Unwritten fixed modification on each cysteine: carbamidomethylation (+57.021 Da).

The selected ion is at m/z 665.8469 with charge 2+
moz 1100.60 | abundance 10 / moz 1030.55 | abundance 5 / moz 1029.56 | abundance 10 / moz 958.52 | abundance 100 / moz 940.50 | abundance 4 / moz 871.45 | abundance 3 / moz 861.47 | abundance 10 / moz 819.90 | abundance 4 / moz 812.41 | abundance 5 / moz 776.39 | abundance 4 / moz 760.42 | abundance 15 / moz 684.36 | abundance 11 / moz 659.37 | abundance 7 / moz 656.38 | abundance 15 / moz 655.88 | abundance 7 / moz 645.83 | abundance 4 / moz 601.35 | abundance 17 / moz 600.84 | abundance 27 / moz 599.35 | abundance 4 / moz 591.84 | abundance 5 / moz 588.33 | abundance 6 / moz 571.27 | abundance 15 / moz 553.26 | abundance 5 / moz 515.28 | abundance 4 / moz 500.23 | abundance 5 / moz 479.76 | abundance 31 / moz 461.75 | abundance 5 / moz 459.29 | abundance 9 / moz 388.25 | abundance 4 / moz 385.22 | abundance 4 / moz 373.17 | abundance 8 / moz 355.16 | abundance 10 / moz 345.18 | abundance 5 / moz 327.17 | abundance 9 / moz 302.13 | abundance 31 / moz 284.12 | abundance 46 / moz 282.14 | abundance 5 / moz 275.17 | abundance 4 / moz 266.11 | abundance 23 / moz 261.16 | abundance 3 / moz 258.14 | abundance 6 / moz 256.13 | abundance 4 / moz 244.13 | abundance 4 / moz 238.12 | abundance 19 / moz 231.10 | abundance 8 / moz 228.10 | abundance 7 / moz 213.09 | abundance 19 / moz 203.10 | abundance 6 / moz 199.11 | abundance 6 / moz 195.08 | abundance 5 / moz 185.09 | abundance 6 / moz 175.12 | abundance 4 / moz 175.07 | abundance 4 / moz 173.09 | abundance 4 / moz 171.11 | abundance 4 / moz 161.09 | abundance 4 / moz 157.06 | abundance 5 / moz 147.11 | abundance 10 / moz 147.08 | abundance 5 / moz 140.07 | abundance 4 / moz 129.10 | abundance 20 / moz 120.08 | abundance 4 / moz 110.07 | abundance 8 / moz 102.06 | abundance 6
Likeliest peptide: ETAAPTTAEAIQK (0.99)
Molecular formula: C56H95N15O22; Calculated monoisotopic mass: 1329.6776 Da; Precursor error: +1.2 ppm; Explained intensity: 65%; Backbone bonds with an ion: 11 of 12; Protein's organism: Nasonia vitripennis
Explained peaks:
147.11 y1
275.17 y2
388.25 y3
459.29 y4
588.33 y5
659.37 y6
760.42 y7
861.47 y8
958.52 y9
479.76 y9(2+)
1029.56 y10
515.28 y10(2+)
1100.60 y11
231.10 b2
302.13 b3
373.17 b4
571.27 b6
129.10 y1-H2O
258.14 y2-NH3
940.50 y9-H2O
213.09 b2-H2O
284.12 b3-H2O
355.16 b4-H2O
553.26 b6-H2O
102.06 a1
203.10 a2
345.18 a4
171.11 internal-PT-CO
173.09 internal-TA
199.11 internal-PT
244.13 internal-TAA
500.23 internal-PTTAE

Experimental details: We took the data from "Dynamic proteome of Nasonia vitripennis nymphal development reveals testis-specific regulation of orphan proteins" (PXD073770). The specimen is from Nasonia vitripennis. Enzyme: trypsin. Measurements were performed with Q Exactive HF as the instrument.